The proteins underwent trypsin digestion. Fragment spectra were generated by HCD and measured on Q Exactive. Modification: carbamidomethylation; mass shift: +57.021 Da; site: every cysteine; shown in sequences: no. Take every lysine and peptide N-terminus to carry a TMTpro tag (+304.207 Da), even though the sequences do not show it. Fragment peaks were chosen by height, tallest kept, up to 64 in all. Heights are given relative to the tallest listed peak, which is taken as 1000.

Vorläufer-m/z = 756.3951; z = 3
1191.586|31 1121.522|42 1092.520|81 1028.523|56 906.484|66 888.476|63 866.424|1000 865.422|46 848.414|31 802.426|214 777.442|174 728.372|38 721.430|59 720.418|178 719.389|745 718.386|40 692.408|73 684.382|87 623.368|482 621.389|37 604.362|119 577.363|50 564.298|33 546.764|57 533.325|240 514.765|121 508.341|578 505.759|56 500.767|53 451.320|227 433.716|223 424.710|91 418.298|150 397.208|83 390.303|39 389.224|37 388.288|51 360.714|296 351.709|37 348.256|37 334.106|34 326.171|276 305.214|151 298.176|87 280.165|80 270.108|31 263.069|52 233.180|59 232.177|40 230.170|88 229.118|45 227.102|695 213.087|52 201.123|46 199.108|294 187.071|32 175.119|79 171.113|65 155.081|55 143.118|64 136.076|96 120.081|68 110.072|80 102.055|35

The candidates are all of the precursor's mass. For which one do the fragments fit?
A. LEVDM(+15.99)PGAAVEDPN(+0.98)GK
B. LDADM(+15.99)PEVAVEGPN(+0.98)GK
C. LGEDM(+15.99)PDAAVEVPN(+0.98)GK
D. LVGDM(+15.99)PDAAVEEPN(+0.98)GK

Answer: B (LDADM(+15.99)PEVAVEGPN(+0.98)GK). For the b and y ions, the match counts are 6 for A, 15 for B, 9 for C and 6 for D.

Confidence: near certain, 99%
Fragment ions:
102.055	imm E
143.118	VA-CO internal
155.081	GP internal
171.113	VA internal
187.071	DA internal
199.108	PE-CO internal
201.123	EV-CO internal
213.087	PN(+0.98) internal
227.102	PE internal
229.118	EV internal
263.069	DM(+15.99) internal
270.108	GPN(+0.98) internal
305.214	whole tag
326.171	PEV internal
334.106	ADM(+15.99) internal
360.714	y4++
389.224	y5++
390.303	a1
397.208	PEVA internal
418.298	b1
451.320	y1
508.341	y2
533.325	b2
604.362	b3
623.368	y3
719.389	b4
720.418	y4
777.442	y5
802.426	b5-CH4SO
848.414	b5-H2O
866.424	b5
888.476	y6-H2O
906.484	y6
1028.523	b7-CH4SO
1092.520	b7
1191.586	b8